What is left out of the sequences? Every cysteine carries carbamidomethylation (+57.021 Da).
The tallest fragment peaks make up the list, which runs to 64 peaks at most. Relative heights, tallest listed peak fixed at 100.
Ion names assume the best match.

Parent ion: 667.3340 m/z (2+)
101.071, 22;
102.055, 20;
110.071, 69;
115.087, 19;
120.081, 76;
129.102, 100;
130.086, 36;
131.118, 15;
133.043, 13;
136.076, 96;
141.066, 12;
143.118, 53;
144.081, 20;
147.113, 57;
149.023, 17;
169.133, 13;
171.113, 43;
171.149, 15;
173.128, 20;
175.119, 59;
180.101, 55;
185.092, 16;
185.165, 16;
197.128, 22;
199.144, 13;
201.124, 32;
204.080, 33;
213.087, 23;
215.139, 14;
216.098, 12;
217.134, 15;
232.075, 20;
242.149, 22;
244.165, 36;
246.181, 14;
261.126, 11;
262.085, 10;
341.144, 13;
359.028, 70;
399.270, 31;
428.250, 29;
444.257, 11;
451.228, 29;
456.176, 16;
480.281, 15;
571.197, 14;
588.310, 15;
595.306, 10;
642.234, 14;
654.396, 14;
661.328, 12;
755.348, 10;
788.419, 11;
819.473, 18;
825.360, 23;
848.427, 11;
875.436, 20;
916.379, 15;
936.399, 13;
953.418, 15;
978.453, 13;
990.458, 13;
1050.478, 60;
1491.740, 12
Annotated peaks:
ion	m/z
y1 +K	147.11
y2 +V	246.18
y4 +AY	480.28
y5 +D	595.31
y7 +DD	825.36
y8 +Q	953.42
y9 +P	1050.48
b2 +GI	171.11
y1-H2O	129.10
y1-NH3	130.09
y8-NH3	936.40
a2	143.12
PQD internal	341.14
PQDDD internal	571.20
PQDDDA internal	642.23
immonium Q	101.07
immonium Y	136.08
Assignment: GIIPQDDDAYVK, probability 99%
Elemental formula: C59H92N14O21
Error: -2.0 ppm
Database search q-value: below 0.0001
Precursor neutral mass: 1332.653 Da
Stretches of unproven order: G1-I2, A9-Y10

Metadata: Material from Schistosoma mansoni was analysed. The sample: material: male posterior third (back end); time: adult, 45 days after mouse infection; sex: male. The proteins were cleaved with trypsin.